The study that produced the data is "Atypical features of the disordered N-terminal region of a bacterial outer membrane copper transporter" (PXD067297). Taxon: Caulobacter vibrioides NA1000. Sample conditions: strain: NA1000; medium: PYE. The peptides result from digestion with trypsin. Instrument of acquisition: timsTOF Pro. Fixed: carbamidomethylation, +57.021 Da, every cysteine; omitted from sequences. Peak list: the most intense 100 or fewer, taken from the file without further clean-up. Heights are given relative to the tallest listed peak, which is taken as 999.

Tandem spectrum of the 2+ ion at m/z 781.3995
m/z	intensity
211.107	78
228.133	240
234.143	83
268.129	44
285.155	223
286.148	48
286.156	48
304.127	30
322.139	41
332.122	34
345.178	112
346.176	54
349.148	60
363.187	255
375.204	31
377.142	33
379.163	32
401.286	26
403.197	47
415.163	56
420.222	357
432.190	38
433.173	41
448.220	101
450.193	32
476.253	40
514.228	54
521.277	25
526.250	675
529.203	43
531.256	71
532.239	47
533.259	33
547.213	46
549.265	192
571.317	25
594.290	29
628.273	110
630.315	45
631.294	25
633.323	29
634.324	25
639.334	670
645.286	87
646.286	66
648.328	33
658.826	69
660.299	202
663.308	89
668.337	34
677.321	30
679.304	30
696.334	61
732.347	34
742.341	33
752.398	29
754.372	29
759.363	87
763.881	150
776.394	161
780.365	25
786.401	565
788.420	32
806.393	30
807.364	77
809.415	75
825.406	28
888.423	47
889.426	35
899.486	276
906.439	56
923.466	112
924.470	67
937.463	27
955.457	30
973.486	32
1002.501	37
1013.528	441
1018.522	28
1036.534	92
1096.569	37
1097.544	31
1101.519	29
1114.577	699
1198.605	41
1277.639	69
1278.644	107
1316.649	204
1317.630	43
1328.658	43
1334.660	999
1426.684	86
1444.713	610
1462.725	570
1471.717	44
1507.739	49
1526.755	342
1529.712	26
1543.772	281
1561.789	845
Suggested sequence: VQGYTNLFLYESK - confident
Modified residues: none
Monoisotopic mass: 1560.7824 Da
Mass error: +1.3 ppm
Cleavages seen: 11 of 12
Organism: Caulobacter vibrioides
Assigned peaks:
- b2-NH3, 211.107
- b2, 228.133
- y2, 234.143
- b3-NH3, 268.129
- b3, 285.155
- b3 M+1, 286.156
- GYT-H2O internal, 304.127
- GYT internal, 322.139
- y3-H2O, 345.178
- QGY internal, 349.148
- y3, 363.187
- NLF internal, 375.204
- YTN internal, 379.163
- a4, 420.222
- b4, 448.220
- TNLF internal, 476.253
- y4, 526.250
- b5-H2O, 531.256
- b5-NH3, 532.239
- b5, 549.265
- y10-H2O(2+), 630.315
- y5, 639.334
- y11-H2O(2+), 658.826
- b6, 663.308
- b7-NH3, 759.363
- b7, 776.394
- y6, 786.401
- y7, 899.486
- b8-NH3, 906.439
- b8, 923.466
- b8 M+1, 924.470
- y8, 1013.528
- y9-H2O, 1096.569
- y9-NH3, 1097.544
- y9, 1114.577
- y10, 1277.639
- y10 M+1, 1278.644
- y11-H2O, 1316.649
- y11-NH3, 1317.630
- b11, 1328.658
- y11, 1334.660
- y12-H2O, 1444.713
- y12, 1462.725
- parent, 1561.789